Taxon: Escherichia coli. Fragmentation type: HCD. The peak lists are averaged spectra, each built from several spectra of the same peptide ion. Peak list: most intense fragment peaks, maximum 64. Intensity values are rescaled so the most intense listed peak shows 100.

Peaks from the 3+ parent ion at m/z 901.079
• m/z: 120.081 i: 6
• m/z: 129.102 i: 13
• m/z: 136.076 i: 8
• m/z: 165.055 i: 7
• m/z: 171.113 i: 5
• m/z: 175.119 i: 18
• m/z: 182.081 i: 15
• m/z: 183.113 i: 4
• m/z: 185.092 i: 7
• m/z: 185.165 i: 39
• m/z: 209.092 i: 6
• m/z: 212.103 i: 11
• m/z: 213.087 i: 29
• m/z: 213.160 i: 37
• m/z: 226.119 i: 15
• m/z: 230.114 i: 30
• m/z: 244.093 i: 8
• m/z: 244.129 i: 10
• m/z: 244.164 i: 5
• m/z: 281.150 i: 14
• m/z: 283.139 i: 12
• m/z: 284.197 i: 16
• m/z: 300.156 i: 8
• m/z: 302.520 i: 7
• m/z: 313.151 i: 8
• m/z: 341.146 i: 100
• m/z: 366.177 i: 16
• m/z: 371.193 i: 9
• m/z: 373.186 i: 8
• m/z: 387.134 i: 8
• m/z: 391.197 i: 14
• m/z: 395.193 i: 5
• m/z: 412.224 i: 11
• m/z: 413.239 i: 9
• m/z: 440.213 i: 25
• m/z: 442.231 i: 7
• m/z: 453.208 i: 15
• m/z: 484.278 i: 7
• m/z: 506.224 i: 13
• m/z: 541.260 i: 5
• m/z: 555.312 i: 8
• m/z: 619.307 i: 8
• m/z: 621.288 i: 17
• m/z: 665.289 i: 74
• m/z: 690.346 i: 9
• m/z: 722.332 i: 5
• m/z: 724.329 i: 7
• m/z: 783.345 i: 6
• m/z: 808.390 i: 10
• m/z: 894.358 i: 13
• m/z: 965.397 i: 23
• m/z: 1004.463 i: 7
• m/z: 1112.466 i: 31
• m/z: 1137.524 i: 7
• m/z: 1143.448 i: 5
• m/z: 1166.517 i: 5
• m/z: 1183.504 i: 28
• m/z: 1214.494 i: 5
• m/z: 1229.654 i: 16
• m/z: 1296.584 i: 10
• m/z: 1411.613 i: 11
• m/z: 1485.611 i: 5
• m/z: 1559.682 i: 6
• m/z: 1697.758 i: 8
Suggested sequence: IVAEAAC(cam)AEGETIHNMPGGATPDQVY
Assignment confidence: highly likely
Modified residues: carbamidomethylation on C7
Monoisotopic mass: 2700.2160 Da
Bond coverage: 10 of 25
Taxon: Escherichia coli
Order taken from the database: I1-V2, C7-M16, P17-A20, P22-Q24
Fragment matches:
• m/z: 120.081 i: 6 id: ?
• m/z: 129.102 i: 13 id: ?
• m/z: 136.076 i: 8 id: Y immonium
• m/z: 165.055 i: 7 id: ?
• m/z: 171.113 i: 5 id: ?
• m/z: 175.119 i: 18 id: ?
• m/z: 182.081 i: 15 id: y(1)
• m/z: 183.113 i: 4 id: ?
• m/z: 185.092 i: 7 id: ?
• m/z: 185.165 i: 39 id: a(2)
• m/z: 209.092 i: 6 id: ?
• m/z: 212.103 i: 11 id: internal PGG
• m/z: 213.087 i: 29 id: ?
• m/z: 213.160 i: 37 id: b(2)
• m/z: 226.119 i: 15 id: ?
• m/z: 230.114 i: 30 id: internal GAT
• m/z: 244.093 i: 8 id: ?
• m/z: 244.129 i: 10 id: ?
• m/z: 244.164 i: 5 id: ?
• m/z: 281.150 i: 14 id: y(2)
• m/z: 283.139 i: 12 id: internal PGGA
• m/z: 284.197 i: 16 id: b(3)
• m/z: 300.156 i: 8 id: internal VAE
• m/z: 302.520 i: 7 id: ?
• m/z: 313.151 i: 8 id: ?
• m/z: 341.146 i: 100 id: internal PDQ
• m/z: 366.177 i: 16 id: ?
• m/z: 371.193 i: 9 id: internal VAEA
• m/z: 373.186 i: 8 id: ?
• m/z: 387.134 i: 8 id: ?
• m/z: 391.197 i: 14 id: y(3)-H2O
• m/z: 395.193 i: 5 id: ?
• m/z: 412.224 i: 11 id: ?
• m/z: 413.239 i: 9 id: b(4)
• m/z: 440.213 i: 25 id: internal PDQV
• m/z: 442.231 i: 7 id: ?
• m/z: 453.208 i: 15 id: ?
• m/z: 484.278 i: 7 id: b(5)
• m/z: 506.224 i: 13 id: y(4)-H2O
• m/z: 541.260 i: 5 id: ?
• m/z: 555.312 i: 8 id: b(6)
• m/z: 619.307 i: 8 id: ?
• m/z: 621.288 i: 17 id: y(5)
• m/z: 665.289 i: 74 id: ?
• m/z: 690.346 i: 9 id: ?
• m/z: 722.332 i: 5 id: y(6)
• m/z: 724.329 i: 7 id: ?
• m/z: 783.345 i: 6 id: ?
• m/z: 808.390 i: 10 id: ?
• m/z: 894.358 i: 13 id: ?
• m/z: 965.397 i: 23 id: ?
• m/z: 1004.463 i: 7 id: y(10)
• m/z: 1112.466 i: 31 id: ?
• m/z: 1137.524 i: 7 id: ?
• m/z: 1143.448 i: 5 id: ?
• m/z: 1166.517 i: 5 id: ?
• m/z: 1183.504 i: 28 id: ?
• m/z: 1214.494 i: 5 id: ?
• m/z: 1229.654 i: 16 id: ?
• m/z: 1296.584 i: 10 id: ?
• m/z: 1411.613 i: 11 id: ?
• m/z: 1485.611 i: 5 id: ?
• m/z: 1559.682 i: 6 id: ?
• m/z: 1697.758 i: 8 id: b(16)